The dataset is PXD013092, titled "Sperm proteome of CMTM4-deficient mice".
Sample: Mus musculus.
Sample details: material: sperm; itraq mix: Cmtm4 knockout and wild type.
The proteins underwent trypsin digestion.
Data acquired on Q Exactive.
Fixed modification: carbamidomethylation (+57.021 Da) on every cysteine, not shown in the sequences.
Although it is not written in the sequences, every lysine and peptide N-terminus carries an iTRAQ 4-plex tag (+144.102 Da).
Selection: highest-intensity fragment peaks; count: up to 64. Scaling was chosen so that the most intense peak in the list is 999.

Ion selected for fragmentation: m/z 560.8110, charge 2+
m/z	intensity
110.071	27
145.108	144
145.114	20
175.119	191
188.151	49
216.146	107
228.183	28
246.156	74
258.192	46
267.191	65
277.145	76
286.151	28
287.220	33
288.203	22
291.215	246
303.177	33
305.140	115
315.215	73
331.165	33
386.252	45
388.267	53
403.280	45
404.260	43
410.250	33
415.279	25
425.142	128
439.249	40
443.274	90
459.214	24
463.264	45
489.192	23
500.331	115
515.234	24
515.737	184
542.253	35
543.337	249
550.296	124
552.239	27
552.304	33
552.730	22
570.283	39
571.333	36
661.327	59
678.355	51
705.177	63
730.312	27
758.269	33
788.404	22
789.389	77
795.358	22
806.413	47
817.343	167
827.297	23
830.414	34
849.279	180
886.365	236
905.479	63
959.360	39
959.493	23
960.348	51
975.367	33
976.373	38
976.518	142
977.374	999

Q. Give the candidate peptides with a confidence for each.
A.
  AVQQSGDK: very strong

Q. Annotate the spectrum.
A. cleaved tag at 145.11, a1 at 188.15, b1 at 216.15, a2 at 287.22, y1 at 291.22, b2 at 315.22, y5-NH3++ at 331.17, a3 at 415.28, b3 at 443.27, y3 at 463.26, a4 at 543.34, y4 at 550.30, p-NH3++ at 552.30, b4 at 571.33, y5-NH3 at 661.33, y5 at 678.36, y6-H2O at 788.40, y6-NH3 at 789.39, y6 at 806.41, b7 at 830.41, y7 at 905.48

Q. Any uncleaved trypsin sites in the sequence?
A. No missed sites.

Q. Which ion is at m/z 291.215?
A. m/z 291.215: y1, the last residue (K), charge 1+.

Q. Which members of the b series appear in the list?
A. b1, b2, b3, b4 and b7.

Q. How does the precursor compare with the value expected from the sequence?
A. The expected m/z is 560.8137, making the error -4.7 ppm.